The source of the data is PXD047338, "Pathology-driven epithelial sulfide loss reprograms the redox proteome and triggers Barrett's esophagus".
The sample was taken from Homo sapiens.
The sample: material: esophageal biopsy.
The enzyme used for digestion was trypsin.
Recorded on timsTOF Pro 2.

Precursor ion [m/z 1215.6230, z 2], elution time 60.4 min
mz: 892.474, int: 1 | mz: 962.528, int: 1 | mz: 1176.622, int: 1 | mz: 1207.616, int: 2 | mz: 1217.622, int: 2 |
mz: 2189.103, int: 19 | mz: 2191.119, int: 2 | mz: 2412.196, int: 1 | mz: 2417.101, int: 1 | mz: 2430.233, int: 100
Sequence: LQPGGSLNANTSNTIASTSATTPVK (60%); another sequence or form (40%)
Precursor neutral mass: 2429.231 Da
Peak annotations: y10 962.53, y23 2189.10, precursor 2430.23